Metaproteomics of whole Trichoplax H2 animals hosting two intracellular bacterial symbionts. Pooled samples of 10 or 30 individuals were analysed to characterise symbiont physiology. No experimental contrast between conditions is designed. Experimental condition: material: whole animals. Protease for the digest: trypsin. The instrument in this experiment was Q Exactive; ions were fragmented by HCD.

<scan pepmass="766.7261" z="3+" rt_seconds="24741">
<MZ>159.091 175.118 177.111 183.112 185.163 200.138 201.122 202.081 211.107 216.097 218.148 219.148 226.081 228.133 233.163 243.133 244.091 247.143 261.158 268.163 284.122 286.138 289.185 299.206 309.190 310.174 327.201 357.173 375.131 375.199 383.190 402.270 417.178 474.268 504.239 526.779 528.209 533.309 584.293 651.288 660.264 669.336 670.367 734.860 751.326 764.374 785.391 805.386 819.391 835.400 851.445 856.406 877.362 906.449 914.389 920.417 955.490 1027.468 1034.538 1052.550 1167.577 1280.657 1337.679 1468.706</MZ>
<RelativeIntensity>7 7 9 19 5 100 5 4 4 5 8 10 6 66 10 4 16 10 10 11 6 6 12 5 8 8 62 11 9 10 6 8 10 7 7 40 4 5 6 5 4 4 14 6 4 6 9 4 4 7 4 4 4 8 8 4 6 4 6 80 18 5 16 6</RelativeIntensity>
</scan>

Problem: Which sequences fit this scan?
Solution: NLVFLNEMGLDPGIDHMLAAK
Certainty: high, 99%

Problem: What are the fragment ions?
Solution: 200.138 (a2), 1052.550 (y10), 228.133 (b2), 327.201 (b3), 526.779 (y10²⁺), 1167.577 (y11), 244.091 (internal-NE), 1337.679 (y13), 670.367 (y6), 289.185 (y3), 268.163 (internal-PGI), 357.173 (internal-LNE), 219.148 (internal-VF-CO), 417.178 (internal-MGLD), 247.143 (internal-VF), 261.158 (internal-FL), 233.163 (internal-FL-CO), 375.199 (internal-FLN), 375.131 (internal-NEM), 785.391 (y7), 402.270 (y4), 309.190 (b3-H2O), 218.148 (y2), 310.174 (b3-NH3), 504.239 (internal-FLNE), 474.268 (b4), 383.190 (internal-GLDP), 734.860 (y14²⁺), 226.081 (internal-NE-H2O), 584.293 (y11²⁺), 286.138 (internal-GLD), 955.490 (y9), 1034.538 (y10-H2O), 299.206 (a3), 216.097 (internal-NE-CO), 533.309 (y5), 651.288 (internal-PGIDHM), 1280.657 (y12), 201.122 (y2-NH3), 856.406 (y16²⁺), 211.107 (b2-NH3)

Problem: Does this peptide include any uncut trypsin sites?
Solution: The peptide contains none.

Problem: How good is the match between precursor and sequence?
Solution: Since the calculated m/z is 766.7255, the error works out to +0.7 ppm.

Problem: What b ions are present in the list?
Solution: b2, b3 and b4.